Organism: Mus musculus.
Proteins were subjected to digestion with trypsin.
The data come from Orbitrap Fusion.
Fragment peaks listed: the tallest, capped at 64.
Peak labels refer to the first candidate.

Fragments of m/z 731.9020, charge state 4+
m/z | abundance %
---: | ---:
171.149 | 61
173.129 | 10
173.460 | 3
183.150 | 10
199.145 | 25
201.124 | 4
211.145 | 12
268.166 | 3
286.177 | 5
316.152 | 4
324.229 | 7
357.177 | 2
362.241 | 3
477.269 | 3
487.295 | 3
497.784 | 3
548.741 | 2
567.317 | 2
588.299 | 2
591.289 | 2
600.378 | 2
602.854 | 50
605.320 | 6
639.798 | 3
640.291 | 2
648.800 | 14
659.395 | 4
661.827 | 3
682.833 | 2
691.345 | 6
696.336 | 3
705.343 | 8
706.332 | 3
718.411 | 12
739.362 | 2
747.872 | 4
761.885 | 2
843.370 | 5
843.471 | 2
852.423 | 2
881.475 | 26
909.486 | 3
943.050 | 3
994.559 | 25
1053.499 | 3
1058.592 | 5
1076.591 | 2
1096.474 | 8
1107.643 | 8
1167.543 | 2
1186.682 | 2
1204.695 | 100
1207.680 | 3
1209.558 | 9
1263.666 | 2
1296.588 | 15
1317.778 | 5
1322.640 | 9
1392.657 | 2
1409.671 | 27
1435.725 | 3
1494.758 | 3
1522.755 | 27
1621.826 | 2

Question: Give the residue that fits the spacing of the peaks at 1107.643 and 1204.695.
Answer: The spacing comes out at 97.052. That corresponds to proline (P), residue mass 97.053.

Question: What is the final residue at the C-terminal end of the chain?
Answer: K = lysine.

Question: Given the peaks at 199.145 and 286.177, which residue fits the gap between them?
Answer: With a residue mass of 87.032, serine (S) matches the gap of 87.032.

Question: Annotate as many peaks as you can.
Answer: y3 +SKK at 362.241; y4 +D at 477.269; y6 +IQ at 718.411; y7 +Y at 881.475; y8 +L at 994.559; y8^2 at 497.784; y9 +L at 1107.643; y10 +P at 1204.695; y10^2 at 602.854; y11 +I at 1317.778; y11^2 at 659.395; y21^2 at 1263.666; b2 +VV at 199.145; b3 +S at 286.177; b13^2 at 747.872; b16^2 +LIP at 909.486; y5-NH3 at 588.299; y10-H2O at 1186.682; b3-H2O at 268.166; b7-H2O at 739.362; a2 at 171.149; internal SL-CO at 173.129; internal PL-CO at 183.150; internal SL at 201.124; internal PL at 211.145; internal SLD at 316.152; internal LIP at 324.229; internal LNE at 357.177; internal PLLY at 487.295; internal PLNEL at 567.317; internal PLLYI at 600.378

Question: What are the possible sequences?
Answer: VVSLDENFHPLNELIPLLYIQDSKK
Conf.: 99%
Alternatives: none close

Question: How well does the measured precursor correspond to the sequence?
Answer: Since the calculated m/z is 731.8997, the error works out to +3.2 ppm.

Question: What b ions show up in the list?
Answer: b2, b3, b13 and b16.